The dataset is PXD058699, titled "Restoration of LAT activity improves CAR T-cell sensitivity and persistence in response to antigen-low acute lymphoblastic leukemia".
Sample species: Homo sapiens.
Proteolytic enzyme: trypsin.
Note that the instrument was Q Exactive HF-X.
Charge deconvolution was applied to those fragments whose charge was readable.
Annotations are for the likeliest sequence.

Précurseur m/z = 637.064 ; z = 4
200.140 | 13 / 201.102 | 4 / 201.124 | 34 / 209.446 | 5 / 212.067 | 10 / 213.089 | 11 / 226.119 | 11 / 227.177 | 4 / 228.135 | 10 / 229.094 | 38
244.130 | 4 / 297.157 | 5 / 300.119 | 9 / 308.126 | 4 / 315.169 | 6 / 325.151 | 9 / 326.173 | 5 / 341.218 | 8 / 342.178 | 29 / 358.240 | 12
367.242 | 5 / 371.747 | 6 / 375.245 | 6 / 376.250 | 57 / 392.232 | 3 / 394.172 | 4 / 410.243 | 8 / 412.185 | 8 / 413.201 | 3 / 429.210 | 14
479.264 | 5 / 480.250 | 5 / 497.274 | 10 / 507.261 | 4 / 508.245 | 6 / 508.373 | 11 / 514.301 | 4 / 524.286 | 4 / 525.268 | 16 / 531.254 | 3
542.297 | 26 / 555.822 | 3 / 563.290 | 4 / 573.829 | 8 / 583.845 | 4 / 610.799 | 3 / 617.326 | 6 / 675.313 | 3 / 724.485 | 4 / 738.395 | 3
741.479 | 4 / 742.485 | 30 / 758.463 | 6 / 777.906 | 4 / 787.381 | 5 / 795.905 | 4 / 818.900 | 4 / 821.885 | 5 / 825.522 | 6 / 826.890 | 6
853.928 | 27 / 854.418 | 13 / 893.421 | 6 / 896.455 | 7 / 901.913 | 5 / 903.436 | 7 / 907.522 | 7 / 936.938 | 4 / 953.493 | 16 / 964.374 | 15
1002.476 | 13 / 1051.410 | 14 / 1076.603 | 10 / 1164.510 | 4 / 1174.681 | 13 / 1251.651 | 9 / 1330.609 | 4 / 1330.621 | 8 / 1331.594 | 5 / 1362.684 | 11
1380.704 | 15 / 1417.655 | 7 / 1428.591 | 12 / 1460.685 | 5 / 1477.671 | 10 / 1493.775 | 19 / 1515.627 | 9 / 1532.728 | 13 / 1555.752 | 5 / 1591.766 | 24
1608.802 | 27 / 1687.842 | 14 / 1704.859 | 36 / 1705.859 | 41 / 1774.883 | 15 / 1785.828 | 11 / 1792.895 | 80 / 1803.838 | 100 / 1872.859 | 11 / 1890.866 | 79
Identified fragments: 1803.838 is y14+, 1792.895 is y15-H3PO4+, 1890.866 is y15+, 376.250 is y3+, 1705.859 is y14-H3PO4+, 229.094 is internal-NN, 201.124 is b2+, 742.485 is y6+, 342.178 is internal-LNN, 1608.802 is y13-H3PO4+, 542.297 is b5+, 1591.766 is y12+, 1493.775 is y12-H3PO4+, 525.268 is b5-NH3+, 953.493 is y16-H3PO4++, 1380.704 is y11-H3PO4+, 429.210 is b4+, 200.140 is internal-LN-CO, 1002.476 is y16++, 358.240 is y3-H2O+, 1785.828 is y14-H2O+, 213.089 is internal-PD, 226.119 is internal-PQ, 1872.859 is y15-H2O+, 508.373 is y4+, 228.135 is internal-LN, 1251.651 is y10-H3PO4+, 300.119 is internal-SPD, 412.185 is b4-NH3+, 341.218 is internal-NLI, 315.169 is b3+, 371.747 is y6++, 893.421 is y14-H2O++, 825.522 is y7-H3PO4+, 901.913 is b16-H3PO4++, 787.381 is y12-H2O++, 1460.685 is y11-H2O+, 297.157 is b3-H2O+, 326.173 is internal-PDL, 367.242 is internal-PHK(+4.03), 227.177 is internal-LI, 936.938 is y15-H2O++, 524.286 is b5-H2O+, 514.301 is a5+, 675.313 is y10++, 413.201 is internal-ISPD, 610.799 is y9++, 531.254 is y12+++
Possible peptides:
- SLNNLISPDLEEC(+57.02)HT(+79.97)PHK(+4.03)PQK(+4.03) (prob. 99%)
Modified residues: carbamidomethylation on C13, phosphorylation on T15, a SILAC label on K18 and a SILAC label on K21
Calculated mass: 2544.2284 Da
Cleavages seen: 12 of 20
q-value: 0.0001
Observed mass: 2544.227 Da